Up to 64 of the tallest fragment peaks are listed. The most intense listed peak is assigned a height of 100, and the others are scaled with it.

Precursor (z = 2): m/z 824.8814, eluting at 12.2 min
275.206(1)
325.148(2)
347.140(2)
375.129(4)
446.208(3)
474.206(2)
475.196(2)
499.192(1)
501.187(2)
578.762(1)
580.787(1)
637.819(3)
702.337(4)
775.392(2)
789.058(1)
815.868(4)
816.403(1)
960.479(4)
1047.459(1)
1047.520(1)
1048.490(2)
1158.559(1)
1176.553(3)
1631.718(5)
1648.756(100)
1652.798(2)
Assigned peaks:
- y2 +KK, 275.206
- y7, 775.392
- y9 +GQ, 960.479
- y10 +S, 1047.520
- y12++ +VQ, 637.819
- y13++ +E, 702.337
- b3 +MNE, 375.129
- b4 +V, 474.206
- y11-NH3, 1158.559
- a3, 347.140
- a4, 446.208
- p-H2O++, 815.868
- p, 1648.756
Matches:
#1 MNEVQSGQNGEEAKK (confidence 99%)
Mods: none
Calculated monoisotopic mass: 1647.7522 Da
Precursor error: -2.4 ppm
Intensity explained: 85%
Bond coverage: 7 of 14
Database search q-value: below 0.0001
Taxon: Caulobacter vibrioides
Precursor neutral mass: 1647.748 Da
Stretches of unproven order: M1-N2, G7-Q8, N9-A13

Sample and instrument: Biological source: Caulobacter vibrioides NA1000. Proteolysis: trypsin. The data come from timsTOF Pro.